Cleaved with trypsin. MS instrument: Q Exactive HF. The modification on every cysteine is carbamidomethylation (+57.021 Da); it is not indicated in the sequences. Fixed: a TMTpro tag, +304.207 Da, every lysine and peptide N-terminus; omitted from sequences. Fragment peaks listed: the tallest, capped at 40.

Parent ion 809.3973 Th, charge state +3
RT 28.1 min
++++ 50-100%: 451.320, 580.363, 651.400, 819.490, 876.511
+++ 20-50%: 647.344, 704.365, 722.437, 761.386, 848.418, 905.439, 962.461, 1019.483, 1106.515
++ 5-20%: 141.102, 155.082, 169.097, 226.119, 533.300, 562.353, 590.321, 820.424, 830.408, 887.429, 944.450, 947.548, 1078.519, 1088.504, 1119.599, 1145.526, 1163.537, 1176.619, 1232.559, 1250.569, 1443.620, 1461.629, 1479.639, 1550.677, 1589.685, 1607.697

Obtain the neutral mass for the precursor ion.
Result 2425.170 Da; calc: (m/z − 1.00728) × 3.

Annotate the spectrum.
y1	451.320
y2	580.363
y3	651.400
y4	722.437
y5	819.490
y6	876.511
y7	947.548
y9	1119.599
y10	1176.619
b4	533.300
b5	590.321
b6	647.344
b7	704.365
b8	761.386
b9	848.418
b10	905.439
b11	962.461
b12	1019.483
b13	1106.515
b14	1163.537
b15	1250.569
b18	1479.639
b19	1550.677
b20	1607.697
y2-H2O	562.353
b9-H2O	830.408
b10-H2O	887.429
b11-H2O	944.450
b13-H2O	1088.504
b14-H2O	1145.526
b15-H2O	1232.559
b18-H2O	1461.629
b20-H2O	1589.685
a9	820.424
a13	1078.519
internal PA-CO	141.102
internal GP	155.082
internal PA	169.097
internal AGP	226.119

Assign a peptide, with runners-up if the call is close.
{"GGGGGGGGSGGGSGSGGDAGPAAEK": "very high"}

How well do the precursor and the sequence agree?
Theoretical m/z 809.3978; mass error -0.6 ppm.

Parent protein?
Mannosyltransferase (Alg9, A0ABK0LJG1), residues 440 to 464; the same sequence is also encoded elsewhere (other genes: 1).